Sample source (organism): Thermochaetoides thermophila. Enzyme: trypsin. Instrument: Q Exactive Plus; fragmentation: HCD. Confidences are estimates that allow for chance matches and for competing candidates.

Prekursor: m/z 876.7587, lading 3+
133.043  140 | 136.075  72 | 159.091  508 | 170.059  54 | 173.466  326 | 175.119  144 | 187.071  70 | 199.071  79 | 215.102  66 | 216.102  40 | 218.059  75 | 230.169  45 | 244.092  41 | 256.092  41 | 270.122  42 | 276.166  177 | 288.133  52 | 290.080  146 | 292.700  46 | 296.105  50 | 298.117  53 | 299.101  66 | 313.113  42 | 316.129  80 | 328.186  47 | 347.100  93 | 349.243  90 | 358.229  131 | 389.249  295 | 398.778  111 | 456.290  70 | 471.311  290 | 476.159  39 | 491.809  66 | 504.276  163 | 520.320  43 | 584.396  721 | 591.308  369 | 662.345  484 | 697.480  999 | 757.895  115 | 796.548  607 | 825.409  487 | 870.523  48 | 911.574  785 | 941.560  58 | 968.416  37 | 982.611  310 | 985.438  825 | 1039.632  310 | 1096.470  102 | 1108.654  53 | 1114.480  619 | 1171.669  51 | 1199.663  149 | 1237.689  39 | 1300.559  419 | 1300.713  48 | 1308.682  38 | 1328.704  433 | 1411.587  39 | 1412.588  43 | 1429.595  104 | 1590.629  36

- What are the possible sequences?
  [TMT6plex]-QLLLVDAGC[Carbamidomethyl]EWEC[Carbamidomethyl]YASDITR, probability 0.99

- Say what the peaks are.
  133.043  C(cam) immonium
136.075  Y immonium
159.091  W immonium
175.119  y1
187.071  internal-DA
215.102  internal-VD
218.059  internal-GC[Carbamidomethyl]
230.169  cleaved tag
244.092  internal-DAG
276.166  y2
288.133  internal-EW-CO
290.080  internal-C[Carbamidomethyl]E
298.117  internal-EW-H2O
316.129  internal-EW
328.186  internal-LVD
347.100  internal-GC[Carbamidomethyl]E
358.229  b1
389.249  y3
471.311  b2
476.159  internal-C[Carbamidomethyl]EW
504.276  y4
584.396  b3
591.308  y5
662.345  y6
697.480  b4
796.548  b5
825.409  y7
911.574  b6
968.416  y8-NH3
982.611  b7
985.438  y8
1039.632  b8
1096.470  y9-H2O
1114.480  y9
1171.669  a9
1199.663  b9
1300.559  y10
1300.713  a10
1328.704  b10
1411.587  y11-H2O
1412.588  y11-H2O M+1
1429.595  y11

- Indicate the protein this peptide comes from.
  Xaa-Pro aminopeptidase (CTHT_0021370, G0S3I4, Chaetomium thermophilum), residues 257 to 276.

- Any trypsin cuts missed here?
  Missed sites: 0.